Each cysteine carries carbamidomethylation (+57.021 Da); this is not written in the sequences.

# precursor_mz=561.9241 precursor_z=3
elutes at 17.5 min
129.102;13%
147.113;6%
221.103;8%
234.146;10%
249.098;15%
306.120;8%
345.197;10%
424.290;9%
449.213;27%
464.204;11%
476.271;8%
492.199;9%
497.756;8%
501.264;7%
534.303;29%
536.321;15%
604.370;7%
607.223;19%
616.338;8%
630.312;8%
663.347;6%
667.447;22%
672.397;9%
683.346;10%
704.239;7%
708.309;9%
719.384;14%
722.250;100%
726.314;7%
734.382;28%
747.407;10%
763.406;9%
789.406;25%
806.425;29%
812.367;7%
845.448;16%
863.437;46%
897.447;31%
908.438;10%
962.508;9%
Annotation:
  147.113 y1
  234.146 y2
  476.271 y4
  604.370 y5
  719.384 y6
  806.425 y7
  863.437 y8
  962.508 y9
  249.098 b2
  306.120 b3
  492.199 b4
  607.223 b5
  722.250 b6
  129.102 y1-18
  789.406 y7-17
  845.448 y8-18
  704.239 b6-18
  221.103 a2
  464.204 a4
Suggested sequence: [-17.0265]-QHGWDDVGSDKIESK (99%)
Formula: C72H106N20O27; Mass error: -1.9 ppm; Backbone bonds with an ion: 12 of 14; Measured neutral mass: 1682.750 Da; Residues whose order the peaks leave open: Q1-H2, I12-E13

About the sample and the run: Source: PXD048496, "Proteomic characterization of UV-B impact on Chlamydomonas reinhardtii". Sample source (organism): Chlamydomonas reinhardtii. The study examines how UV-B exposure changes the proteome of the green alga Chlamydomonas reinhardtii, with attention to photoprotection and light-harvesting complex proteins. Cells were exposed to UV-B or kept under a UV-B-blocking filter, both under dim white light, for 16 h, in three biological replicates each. Conditions of this sample: material: cells, membrane-enriched pellet; treatment: UV-B; time: 16 h; medium: High Salt Medium. The digest was prepared with trypsin. Tandem mass spectra were obtained on Q Exactive HF.